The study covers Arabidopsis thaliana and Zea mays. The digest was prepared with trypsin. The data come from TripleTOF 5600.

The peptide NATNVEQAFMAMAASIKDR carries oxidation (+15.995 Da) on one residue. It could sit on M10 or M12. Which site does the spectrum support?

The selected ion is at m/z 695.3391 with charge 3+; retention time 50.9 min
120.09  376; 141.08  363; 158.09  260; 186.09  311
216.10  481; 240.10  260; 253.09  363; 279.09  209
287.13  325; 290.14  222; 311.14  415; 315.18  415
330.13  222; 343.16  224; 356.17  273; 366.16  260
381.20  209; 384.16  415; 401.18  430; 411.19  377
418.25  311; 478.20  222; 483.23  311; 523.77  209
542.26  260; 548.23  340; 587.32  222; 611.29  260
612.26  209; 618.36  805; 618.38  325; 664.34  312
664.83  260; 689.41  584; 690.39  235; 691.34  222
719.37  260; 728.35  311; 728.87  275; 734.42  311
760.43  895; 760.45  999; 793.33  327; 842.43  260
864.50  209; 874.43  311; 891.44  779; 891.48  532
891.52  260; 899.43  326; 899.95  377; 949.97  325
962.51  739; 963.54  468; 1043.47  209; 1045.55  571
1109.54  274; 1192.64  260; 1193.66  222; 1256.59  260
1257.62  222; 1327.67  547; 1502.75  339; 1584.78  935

Ion(s) y8 at 891.48 and y9 at 962.51: match for M10, no match for M12. The modified residue is M10: NATNVEQAFM(ox)AMAASIKDR.

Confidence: 0.99
Marked peaks: 290.14 -> y2, 418.25 -> y3, 618.36 -> y5, 689.41 -> y6, 760.43 -> y7, 891.48 -> y8, 962.51 -> y9, 1109.54 -> y10, 1256.59 -> y11, 1327.67 -> y12, 664.34 -> y12²⁺, 728.35 -> y13²⁺, 1584.78 -> y14, 842.43 -> y15²⁺, 899.43 -> y16²⁺, 949.97 -> y17²⁺, 186.09 -> b2, 287.13 -> b3, 401.18 -> b4, 874.43 -> y8-NH3, 1045.55 -> y10-CH4SO, 1192.64 -> y11-CH4SO, 719.37 -> y13-H2O²⁺, 384.16 -> b4-NH3, 483.23 -> b5-NH3, 611.29 -> b6-H2O, 612.26 -> b6-NH3, 158.09 -> a2, 216.10 -> internal TN, 343.16 -> internal NVE